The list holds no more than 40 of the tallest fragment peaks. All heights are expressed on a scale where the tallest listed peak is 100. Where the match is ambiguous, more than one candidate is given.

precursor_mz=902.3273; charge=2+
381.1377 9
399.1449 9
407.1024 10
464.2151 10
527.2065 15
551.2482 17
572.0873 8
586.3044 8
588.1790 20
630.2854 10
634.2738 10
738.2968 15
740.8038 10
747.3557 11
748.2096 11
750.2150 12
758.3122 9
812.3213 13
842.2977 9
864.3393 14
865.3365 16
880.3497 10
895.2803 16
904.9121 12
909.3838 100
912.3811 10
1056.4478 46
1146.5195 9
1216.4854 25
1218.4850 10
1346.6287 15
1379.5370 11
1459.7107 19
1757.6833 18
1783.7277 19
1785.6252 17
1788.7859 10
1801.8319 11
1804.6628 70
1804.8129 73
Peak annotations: 464.2151 = y_4; 551.2482 = y_5 +S; 812.3213 = y_7 +C(+57.02)T; 909.3838 = y_8 +P; 1056.4478 = y_9 +F; 1216.4854 = y_10 +C(+57.02); 1379.5370 = y_11 +Y; 740.8038 = y_12^2 +T; 588.1790 = b_4; 748.2096 = b_5 +C(+57.02); 895.2803 = b_6 +F; 634.2738 = y_6-H2O; 407.1024 = b_3-H2O
Match: C(+119.00)TTYC(+57.02)FPC(+57.02)TSDMAK (confidence 85%)
Mods: cysteinylation on C1, carbamidomethylation on C5 and carbamidomethylation on C8
Elemental formula: C72H110N18O26S5
Precursor error: -2.3 ppm
Share of listed intensity explained: 40%
Bond coverage: 8 of 13
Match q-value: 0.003
Order taken from the database: C1-T2, C8-T9, D11-K14

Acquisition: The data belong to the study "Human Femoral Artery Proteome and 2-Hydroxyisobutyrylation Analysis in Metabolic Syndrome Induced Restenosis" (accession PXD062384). Material from Homo sapiens was analysed. Digestion was done with trypsin. The instrument was timsTOF Pro. Multiply charged fragments may be listed at their singly charged m/z, since the data were charge-deconvoluted.